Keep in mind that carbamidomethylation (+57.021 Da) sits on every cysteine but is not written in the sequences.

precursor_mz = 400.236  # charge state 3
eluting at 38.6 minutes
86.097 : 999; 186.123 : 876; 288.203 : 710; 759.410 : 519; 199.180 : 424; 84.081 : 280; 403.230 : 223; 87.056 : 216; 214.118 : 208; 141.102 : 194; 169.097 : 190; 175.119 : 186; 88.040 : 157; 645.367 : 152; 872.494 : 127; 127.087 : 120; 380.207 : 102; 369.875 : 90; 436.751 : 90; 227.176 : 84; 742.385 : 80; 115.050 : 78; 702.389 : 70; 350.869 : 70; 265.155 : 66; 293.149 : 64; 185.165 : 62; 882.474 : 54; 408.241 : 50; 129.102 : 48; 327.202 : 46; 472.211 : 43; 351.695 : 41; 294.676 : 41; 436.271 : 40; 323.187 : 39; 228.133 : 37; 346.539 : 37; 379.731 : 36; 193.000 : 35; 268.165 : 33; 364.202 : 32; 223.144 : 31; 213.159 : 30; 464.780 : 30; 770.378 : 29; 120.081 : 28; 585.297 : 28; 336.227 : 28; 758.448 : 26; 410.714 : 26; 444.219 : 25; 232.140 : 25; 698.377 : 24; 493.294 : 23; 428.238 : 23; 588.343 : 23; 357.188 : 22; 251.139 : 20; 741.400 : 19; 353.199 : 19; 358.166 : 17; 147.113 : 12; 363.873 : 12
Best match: NVLINK[GG]DIR
Reliability: confident
Could also be: n/a
Elemental formula: C51H91N17O16
Calculated monoisotopic mass: 1197.6830 Da
Bond coverage: 7 of 8
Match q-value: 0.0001
Protein: Calreticulin (Calr, P14211)
Neutral mass: 1197.686 Da
Order not fixed by the main ion series: N1-V2
Matched peaks: [(86.097, "L/I immonium"), (87.056, "a1"), (88.040, "D immonium"), (175.119, "y1"), (185.165, "internal VL-28"), (186.123, "a2"), (199.180, "internal LI-28"), (213.159, "internal VL"), (214.118, "b2"), (227.176, "internal LI"), (228.133, "internal IN"), (288.203, "y2"), (323.187, "y4^2"), (327.202, "b3"), (357.188, "internal NK[GG]"), (380.207, "y5^2"), (403.230, "y3"), (428.238, "y6-17^2"), (436.751, "y6^2"), (472.211, "internal NK[GG]D"), (493.294, "y7^2"), (585.297, "internal INK[GG]D"), (645.367, "y4"), (741.400, "y5-18"), (742.385, "y5-17"), (759.410, "y5"), (872.494, "y6")]

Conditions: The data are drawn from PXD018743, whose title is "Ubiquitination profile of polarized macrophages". Sample source (organism): Mus musculus. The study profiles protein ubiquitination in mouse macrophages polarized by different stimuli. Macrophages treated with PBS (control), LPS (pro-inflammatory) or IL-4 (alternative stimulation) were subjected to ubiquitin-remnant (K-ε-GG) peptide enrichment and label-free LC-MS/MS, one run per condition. Conditions of this sample: material: macrophages; treatment: vehicle (PBS); extract: K-ε-GG ubiquitin remnant peptide enrichment. The peptides result from digestion with trypsin. The mass spectrometer used was Q Exactive, with HCD as the fragmentation method.